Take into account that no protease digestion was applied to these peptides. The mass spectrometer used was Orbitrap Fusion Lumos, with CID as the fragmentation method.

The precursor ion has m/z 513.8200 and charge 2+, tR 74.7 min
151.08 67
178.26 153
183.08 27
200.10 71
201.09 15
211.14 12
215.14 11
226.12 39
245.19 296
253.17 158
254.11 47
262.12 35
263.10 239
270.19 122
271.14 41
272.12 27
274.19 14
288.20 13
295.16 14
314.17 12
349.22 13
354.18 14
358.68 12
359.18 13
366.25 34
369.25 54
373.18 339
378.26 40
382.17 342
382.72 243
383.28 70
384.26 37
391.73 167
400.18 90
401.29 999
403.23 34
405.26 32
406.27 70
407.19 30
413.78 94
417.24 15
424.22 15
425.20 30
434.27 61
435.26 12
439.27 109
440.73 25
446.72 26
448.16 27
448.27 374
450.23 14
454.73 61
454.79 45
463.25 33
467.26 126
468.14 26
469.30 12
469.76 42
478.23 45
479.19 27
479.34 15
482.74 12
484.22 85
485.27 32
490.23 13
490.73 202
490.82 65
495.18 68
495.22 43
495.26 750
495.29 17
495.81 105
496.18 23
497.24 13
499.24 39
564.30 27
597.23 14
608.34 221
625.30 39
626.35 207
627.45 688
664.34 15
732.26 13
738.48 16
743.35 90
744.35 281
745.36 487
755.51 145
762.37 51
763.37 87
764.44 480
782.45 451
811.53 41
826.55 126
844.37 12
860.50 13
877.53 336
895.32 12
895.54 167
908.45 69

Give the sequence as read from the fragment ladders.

The neutral mass calculated from the precursor m/z 513.8200 and charge 2+ is 1025.625 Da.

y ions read from the C-terminal end; the starting point is water plus a proton (19.018):
y2 245.19: +226.17 = possibly L/I + L/I
y3 401.29: +156.10 = R
y5 627.45: +226.16 = possibly L/I + L/I
y6 755.51: +128.06 = Q
y7 826.55: +71.04 = A
Last y ion to whole peptide (MH+): 200.08 = perhaps A + E (order unknown)

b ladder from the N-terminus, baseline proton = 1.007:
b2 201.09: +200.08 = perhaps A + E (order unknown)
b3 272.12: +71.03 = A
b4 400.18: +128.06 = Q
b6 626.35: +226.17 = possibly L/I + L/I
b7 782.45: +156.10 = R
b8 895.54: +113.09 = L/I
MH+ - H2O - last b ion: 113.08 = L/I

Sequence with mass gaps: (200.08 Da)AQ(226.17 Da)RLL. L is written for L/I.

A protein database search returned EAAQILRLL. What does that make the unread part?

EA weighs 200.080, for the gap of 200.08.
IL weighs 226.168, for the gap of 226.17.
The whole peptide comes to 1025.623 Da, against 1025.625 measured.

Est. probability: 99%
Ions assigned: 183.08 [b2-18], 200.10 [int(AQ)], 201.09 [b2], 245.19 [y2], 254.11 [b3-18], 270.19 [int(LR)], 271.14 [int(AAQ)], 272.12 [b3], 378.26 [y6(2+)], 382.17 [b4-18], 382.72 [b7-18(2+)], 383.28 [y3-18], 384.26 [y3-17], 391.73 [b7(2+)], 400.18 [b4], 401.29 [y3], 405.26 [y7-17(2+)], 413.78 [y7(2+)], 439.27 [b8-18(2+)], 448.27 [b8(2+)], 495.26 [b5-18], 608.34 [b6-18], 626.35 [b6], 627.45 [y5], 738.48 [y6-17], 755.51 [y6], 764.44 [b7-18], 782.45 [b7], 826.55 [y7], 877.53 [b8-18], 895.54 [b8]